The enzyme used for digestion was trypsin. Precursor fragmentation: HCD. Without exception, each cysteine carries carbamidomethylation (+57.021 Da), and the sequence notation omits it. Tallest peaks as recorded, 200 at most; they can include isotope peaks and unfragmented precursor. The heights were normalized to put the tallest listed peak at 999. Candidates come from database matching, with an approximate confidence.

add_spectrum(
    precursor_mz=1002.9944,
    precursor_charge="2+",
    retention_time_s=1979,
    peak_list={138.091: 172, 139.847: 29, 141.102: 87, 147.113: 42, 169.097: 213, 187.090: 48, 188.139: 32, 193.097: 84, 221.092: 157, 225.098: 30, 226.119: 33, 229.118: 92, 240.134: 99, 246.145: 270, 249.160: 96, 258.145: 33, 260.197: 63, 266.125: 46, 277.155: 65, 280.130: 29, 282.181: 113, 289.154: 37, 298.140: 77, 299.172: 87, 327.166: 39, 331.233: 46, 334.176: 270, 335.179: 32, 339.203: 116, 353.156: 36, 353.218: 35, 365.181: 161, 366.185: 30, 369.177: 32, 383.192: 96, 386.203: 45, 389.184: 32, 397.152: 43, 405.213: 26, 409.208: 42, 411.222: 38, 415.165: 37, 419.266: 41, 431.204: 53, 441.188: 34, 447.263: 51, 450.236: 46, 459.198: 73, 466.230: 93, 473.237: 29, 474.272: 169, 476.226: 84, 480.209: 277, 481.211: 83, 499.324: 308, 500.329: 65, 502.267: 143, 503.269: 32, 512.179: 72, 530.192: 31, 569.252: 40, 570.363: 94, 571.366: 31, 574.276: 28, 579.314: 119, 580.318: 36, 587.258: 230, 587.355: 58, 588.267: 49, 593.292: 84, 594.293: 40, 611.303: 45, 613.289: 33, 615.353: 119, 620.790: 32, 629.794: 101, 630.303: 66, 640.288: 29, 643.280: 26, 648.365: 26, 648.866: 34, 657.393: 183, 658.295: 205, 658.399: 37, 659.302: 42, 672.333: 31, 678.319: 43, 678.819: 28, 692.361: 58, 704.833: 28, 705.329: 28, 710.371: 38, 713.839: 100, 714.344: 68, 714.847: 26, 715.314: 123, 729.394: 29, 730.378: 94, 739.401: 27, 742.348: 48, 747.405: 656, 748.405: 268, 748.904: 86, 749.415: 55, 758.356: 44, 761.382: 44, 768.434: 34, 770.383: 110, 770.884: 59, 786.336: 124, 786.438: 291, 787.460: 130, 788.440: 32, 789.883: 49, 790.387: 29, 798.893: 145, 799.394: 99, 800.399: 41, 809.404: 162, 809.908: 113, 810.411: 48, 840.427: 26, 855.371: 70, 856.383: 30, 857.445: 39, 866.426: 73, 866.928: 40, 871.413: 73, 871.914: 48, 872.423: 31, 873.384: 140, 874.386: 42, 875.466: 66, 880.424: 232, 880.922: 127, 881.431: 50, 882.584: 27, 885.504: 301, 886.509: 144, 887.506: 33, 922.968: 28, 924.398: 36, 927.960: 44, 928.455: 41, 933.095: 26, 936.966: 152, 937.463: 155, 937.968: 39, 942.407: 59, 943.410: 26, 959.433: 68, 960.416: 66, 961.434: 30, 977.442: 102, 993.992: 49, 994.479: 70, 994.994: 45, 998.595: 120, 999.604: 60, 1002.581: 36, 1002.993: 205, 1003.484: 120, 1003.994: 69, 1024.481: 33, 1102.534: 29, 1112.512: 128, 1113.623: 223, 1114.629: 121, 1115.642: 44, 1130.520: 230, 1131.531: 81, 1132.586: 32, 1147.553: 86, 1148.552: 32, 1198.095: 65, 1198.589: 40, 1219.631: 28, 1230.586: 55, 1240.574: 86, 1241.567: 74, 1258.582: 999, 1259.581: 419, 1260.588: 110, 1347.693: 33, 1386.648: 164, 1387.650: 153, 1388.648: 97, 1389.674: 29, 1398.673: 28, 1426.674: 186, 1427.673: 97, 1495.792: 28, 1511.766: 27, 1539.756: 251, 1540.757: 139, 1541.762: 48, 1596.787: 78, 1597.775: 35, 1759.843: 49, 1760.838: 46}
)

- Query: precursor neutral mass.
  Applying (m/z − 1.00728) × 2 yields 2003.974 Da.

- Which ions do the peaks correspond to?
  246.145 → y2
409.208 → y3
466.230 → y4
579.314 → y5
747.405 → y7
875.466 → y8
1219.631 → y11
1347.693 → y13
459.198 → b4
587.258 → b5
658.295 → b6
715.314 → b7
873.384 → b9
960.416 → b10
1130.520 → b11
1258.582 → b12
629.794 → b12 2+
678.319 → b13 2+
1426.674 → b14
713.839 → b14 2+
1539.756 → b15
770.383 → b15 2+
1596.787 → b16
798.893 → b16 2+
1759.843 → b17
880.424 → b17 2+
936.966 → b18 2+
229.118 → y2-NH3
730.378 → y7-NH3
441.188 → b4-H2O
569.252 → b5-H2O
640.288 → b6-H2O
855.371 → b9-H2O
942.407 → b10-H2O
1112.512 → b11-H2O
1240.574 → b12-H2O
620.790 → b12-H2O 2+
704.833 → b14-H2O 2+
761.382 → b15-H2O 2+
789.883 → b16-H2O 2+
871.413 → b17-H2O 2+
927.960 → b18-H2O 2+
431.204 → a4
630.303 → a6
1102.534 → a11
1230.586 → a12
1398.673 → a14
1511.766 → a15
993.992 → parent-H2O 2+
994.479 → parent-NH3 2+
1002.993 → parent 2+
141.102 → internal PA-CO
169.097 → internal PA
193.097 → internal GY-CO
221.092 → internal GY
225.098 → internal SH
226.119 → internal QP
240.134 → internal SK[Acetyl]-H2O
249.160 → internal YL-CO
258.145 → internal SK[Acetyl]
266.125 → internal HQ
277.155 → internal YL
282.181 → internal PAL
299.172 → internal K[Acetyl]Q
334.176 → internal LGY
339.203 → internal PALG
353.156 → internal SHQ
386.203 → internal SK[Acetyl]Q
405.213 → internal ALGY
447.263 → internal LGYL
473.237 → internal SSK[Acetyl]Q
502.267 → internal PALGY
615.353 → internal PALGYL
335.179 → internal LGY iso1
503.269 → internal PALGY iso1
580.318 → y5 iso1
659.302 → b6 iso1
678.819 → b13 2+ iso1
705.329 → b14-H2O 2+ iso1
714.344 → b14 2+ iso1
714.847 → b14 2+ iso2
748.405 → y7 iso1
749.415 → y7 iso2
770.884 → b15 2+ iso1
790.387 → b16-H2O 2+ iso1
799.394 → b16 2+ iso1
871.914 → b17-H2O 2+ iso1
872.423 → b17-H2O 2+ iso2
874.386 → b9 iso1
880.922 → b17 2+ iso1
881.431 → b17 2+ iso2
928.455 → b18-H2O 2+ iso1
937.463 → b18 2+ iso1
937.968 → b18 2+ iso2
943.410 → b10-H2O iso1
1131.531 → b11 iso1
1241.567 → b12-H2O iso1
1259.581 → b12 iso1
1260.588 → b12 iso2
1427.673 → b14 iso1
1540.757 → b15 iso1
1541.762 → b15 iso2
1760.838 → b17 iso1

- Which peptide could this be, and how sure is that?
  SFSHQAGASSK[Acetyl]QPALGYLN
How sure: fairly confident
Could also be: n/a